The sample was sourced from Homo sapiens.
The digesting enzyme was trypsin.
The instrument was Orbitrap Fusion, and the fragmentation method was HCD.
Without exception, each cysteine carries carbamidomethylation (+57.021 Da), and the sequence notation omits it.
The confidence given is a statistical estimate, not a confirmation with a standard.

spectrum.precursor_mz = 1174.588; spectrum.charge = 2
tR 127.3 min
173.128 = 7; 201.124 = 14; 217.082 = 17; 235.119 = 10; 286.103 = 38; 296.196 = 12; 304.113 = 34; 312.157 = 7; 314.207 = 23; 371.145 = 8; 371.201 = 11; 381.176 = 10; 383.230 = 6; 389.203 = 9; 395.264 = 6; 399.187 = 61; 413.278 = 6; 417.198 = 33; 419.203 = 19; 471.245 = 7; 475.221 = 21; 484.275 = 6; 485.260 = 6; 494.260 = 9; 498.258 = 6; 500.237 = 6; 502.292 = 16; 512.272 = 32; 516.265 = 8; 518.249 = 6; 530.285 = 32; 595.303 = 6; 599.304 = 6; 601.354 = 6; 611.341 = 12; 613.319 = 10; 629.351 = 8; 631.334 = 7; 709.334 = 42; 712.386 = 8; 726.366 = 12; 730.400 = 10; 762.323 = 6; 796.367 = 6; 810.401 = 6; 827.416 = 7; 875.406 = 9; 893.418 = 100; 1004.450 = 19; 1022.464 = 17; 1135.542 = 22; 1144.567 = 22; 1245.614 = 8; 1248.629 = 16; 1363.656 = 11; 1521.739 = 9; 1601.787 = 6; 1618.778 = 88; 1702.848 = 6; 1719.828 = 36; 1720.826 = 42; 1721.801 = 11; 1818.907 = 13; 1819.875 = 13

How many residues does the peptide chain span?
22 residues.

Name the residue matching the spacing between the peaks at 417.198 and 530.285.
The gap amounts to 113.087; the matching residue is leucine or isoleucine (L/I) at residue mass 113.084.

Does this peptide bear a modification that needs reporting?
No reportable modification.

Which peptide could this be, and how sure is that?
SESLLVTPSADILEPSPHPDML (99%)

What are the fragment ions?
internal SL-CO at 173.128 | internal SL at 201.124 | b2+ at 217.082 | internal PH at 235.119 | b3-H2O+ at 286.103 | internal SLL-H2O at 296.196 | b3+ at 304.113 | internal SLL at 314.207 | a4+ at 389.203 | b4-H2O+ at 399.187 | internal SLLV at 413.278 | b4+ at 417.198 | internal PSPH at 419.203 | internal DILE at 471.245 | y4+ at 475.221 | b5-H2O+ at 512.272 | b5+ at 530.285 | a6+ at 601.354 | b6-H2O+ at 611.341 | b6+ at 629.351 | y6+ at 709.334 | b7-H2O+ at 712.386 | b7+ at 730.400 | y7+ at 796.367 | y8-H2O+ at 875.406 | y8+ at 893.418 | y9-H2O+ at 1004.450 | y9+ at 1022.464 | y10+ at 1135.542 | y11+ at 1248.629 | y12+ at 1363.656 | y14+ at 1521.739 | y15+ at 1618.778 | y16+ at 1719.828 | y16+ 13C at 1720.826 | y17+ at 1818.907

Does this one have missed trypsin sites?
No missed cleavages.

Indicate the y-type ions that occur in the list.
y4, y6, y7, y8, y9, y10, y11, y12, y14, y15, y16 and y17.